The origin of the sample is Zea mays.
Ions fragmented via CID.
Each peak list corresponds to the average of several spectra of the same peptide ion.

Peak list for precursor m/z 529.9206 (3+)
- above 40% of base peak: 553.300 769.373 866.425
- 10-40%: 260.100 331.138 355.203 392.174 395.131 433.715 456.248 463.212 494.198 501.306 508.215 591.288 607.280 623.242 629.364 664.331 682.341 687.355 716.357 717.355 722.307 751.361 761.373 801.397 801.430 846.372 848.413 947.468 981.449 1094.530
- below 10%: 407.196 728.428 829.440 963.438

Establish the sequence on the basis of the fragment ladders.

Precursor neutral mass is 1586.740 Da (m/z 529.9206, charge state 3+).

Starting from water plus a proton (19.018), the y series reads from the C-terminus:
y(n) 355.203: +336.185 = an unread stretch
y(n) 456.248: +101.045 = T
y(n) 553.300: +97.052 = P
y(n) 682.341: +129.041 = E
y(n) 769.373: +87.032 = S
y(n) 866.425: +97.052 = P
y(n) 981.449: +115.024 = D
y(n) 1094.530: +113.081 = L/I
Intact peptide (MH+) less the final y ion: 493.22 = an unread stretch

In the b series, reading runs from the N-terminus and begins at a proton (1.007):
b2 260.100: +259.093 = tentatively C + R, or M + Q, order unknown
b3 331.138: +71.038 = A
b4 494.198: +163.060 = Y
b5 607.280: +113.082 = L/I
b6 722.307: +115.027 = D

These singly charged ions give only part of the sequence: <gap 259.093>AYLDPSEPT<gap 336.185>. L stands for leucine or isoleucine, which have the same mass.

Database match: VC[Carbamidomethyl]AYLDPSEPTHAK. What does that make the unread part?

Gap 259.093 -> VC[Carbamidomethyl] (259.099)
Gap 336.185 -> HAK (336.191)
The whole peptide comes to 1586.740 Da, against 1586.740 measured.

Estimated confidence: 99%
Fragment annotation: 260.10 is b2, 331.14 is b3, 355.20 is y3, 392.17 is int YLD, 395.13 is int C[Carbamidomethyl]AY, 407.20 is int PTHA, 433.72 is y8^2, 456.25 is y4, 463.21 is int AYLD, 494.20 is b4, 508.22 is int C[Carbamidomethyl]AYL, 553.30 is y5, 607.28 is b5, 664.33 is y6-18, 682.34 is y6, 722.31 is b6, 751.36 is y7-18, 769.37 is y7, 848.41 is y8-18, 866.43 is y8, 963.44 is y9-18, 981.45 is y9, 1094.53 is y10